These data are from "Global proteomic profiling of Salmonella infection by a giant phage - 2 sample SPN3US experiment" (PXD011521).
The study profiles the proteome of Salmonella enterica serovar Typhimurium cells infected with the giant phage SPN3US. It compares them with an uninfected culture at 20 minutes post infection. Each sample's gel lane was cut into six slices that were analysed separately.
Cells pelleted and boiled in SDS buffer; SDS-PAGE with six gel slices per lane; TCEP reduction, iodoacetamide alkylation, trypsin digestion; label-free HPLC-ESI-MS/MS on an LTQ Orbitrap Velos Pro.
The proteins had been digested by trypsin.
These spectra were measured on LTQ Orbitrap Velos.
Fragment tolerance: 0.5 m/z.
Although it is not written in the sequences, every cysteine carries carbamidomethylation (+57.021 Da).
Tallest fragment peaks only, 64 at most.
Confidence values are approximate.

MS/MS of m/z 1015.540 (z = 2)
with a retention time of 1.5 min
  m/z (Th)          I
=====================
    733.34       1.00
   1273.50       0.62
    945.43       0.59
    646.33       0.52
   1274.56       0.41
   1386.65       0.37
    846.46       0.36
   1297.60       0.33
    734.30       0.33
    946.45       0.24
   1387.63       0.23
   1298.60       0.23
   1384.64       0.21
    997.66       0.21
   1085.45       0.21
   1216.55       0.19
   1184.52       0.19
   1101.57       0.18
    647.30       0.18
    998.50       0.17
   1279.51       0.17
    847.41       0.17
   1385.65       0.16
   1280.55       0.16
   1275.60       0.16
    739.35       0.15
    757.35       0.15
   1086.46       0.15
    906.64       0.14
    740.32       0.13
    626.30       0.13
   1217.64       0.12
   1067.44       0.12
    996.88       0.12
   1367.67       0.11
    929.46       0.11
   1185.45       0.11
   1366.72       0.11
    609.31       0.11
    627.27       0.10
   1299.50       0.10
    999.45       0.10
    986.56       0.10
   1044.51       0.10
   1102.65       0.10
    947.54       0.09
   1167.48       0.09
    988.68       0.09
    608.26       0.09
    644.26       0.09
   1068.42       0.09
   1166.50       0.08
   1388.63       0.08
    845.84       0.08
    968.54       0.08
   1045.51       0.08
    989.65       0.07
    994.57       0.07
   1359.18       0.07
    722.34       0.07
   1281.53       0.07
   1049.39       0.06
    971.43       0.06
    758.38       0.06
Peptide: ENVTSIIGN[+0.9840]GVVLSPSALMK (confidence 90%)
Mods: deamidation on N9
Elemental formula: C88H152N22O30S
Monoisotopic mass: 2029.0765 Da
Share of listed intensity explained: 77%
Cleavages seen: 9 of 19
Interpreted peaks: y6 646.33 | y7 733.34 | y8 846.46 | y9 945.43 | y10 1044.51 | y11 1101.57 | y12 1216.55 | y13 1273.50 | y14 1386.65 | b6 644.26 | b7 757.35 | b9 929.46 | b11 1085.45 | b12 1184.52 | b13 1297.60 | b14 1384.64 | b6-H2O 626.30 | b7-H2O 739.35 | b10-H2O 968.54 | b11-H2O 1067.44 | b12-H2O 1166.50 | b12-NH3 1167.48 | b13-H2O 1279.51 | b14-H2O 1366.72 | b14-NH3 1367.67 | y6 M+1 647.30 | y7 M+1 734.30 | b7 M+1 758.38 | y8 M+1 847.41 | y9 M+1 946.45 | y10 M+1 1045.51 | b11 M+1 1086.46 | y11 M+1 1102.65 | b12 M+1 1185.45 | y12 M+1 1217.64 | y13 M+1 1274.56 | b13 M+1 1298.60 | b14 M+1 1385.65 | y14 M+1 1387.63